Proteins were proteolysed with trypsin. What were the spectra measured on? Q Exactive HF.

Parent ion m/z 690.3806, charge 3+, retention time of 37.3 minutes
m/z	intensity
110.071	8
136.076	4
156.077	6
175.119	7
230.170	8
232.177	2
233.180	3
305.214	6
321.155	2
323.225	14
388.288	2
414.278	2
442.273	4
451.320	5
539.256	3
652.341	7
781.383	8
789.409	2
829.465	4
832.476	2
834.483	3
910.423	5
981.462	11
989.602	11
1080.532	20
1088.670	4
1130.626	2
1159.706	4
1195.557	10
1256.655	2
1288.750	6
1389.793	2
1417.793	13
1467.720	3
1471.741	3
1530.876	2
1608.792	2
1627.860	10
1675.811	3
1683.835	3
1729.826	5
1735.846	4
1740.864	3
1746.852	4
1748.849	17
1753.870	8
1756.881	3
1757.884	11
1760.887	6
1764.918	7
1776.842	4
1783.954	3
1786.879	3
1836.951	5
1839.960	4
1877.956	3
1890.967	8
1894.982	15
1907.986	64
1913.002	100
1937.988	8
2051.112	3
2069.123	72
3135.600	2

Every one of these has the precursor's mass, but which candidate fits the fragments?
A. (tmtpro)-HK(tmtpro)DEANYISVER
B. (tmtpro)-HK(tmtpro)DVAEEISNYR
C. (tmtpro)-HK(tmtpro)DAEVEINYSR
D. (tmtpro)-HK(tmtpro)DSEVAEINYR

It is B, (tmtpro)-HK(tmtpro)DVAEEISNYR. b and y ions matched in the spectrum: 7 for A, 16 for B, 13 for C and 7 for D.

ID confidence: near certain
Marked peaks: 175.119 -> y1, 539.256 -> y4, 652.341 -> y5, 781.383 -> y6, 910.423 -> y7, 981.462 -> y8, 1080.532 -> y9, 1195.557 -> y10, 1627.860 -> y11, 442.273 -> b1, 989.602 -> b3, 1088.670 -> b4, 1159.706 -> b5, 1288.750 -> b6, 1417.793 -> b7, 1530.876 -> b8, 321.155 -> y2-NH3, 414.278 -> a1, 1389.793 -> a7, 2069.123 -> precursor, 110.071 -> immonium H, 136.076 -> immonium Y, 305.214 -> cleaved tag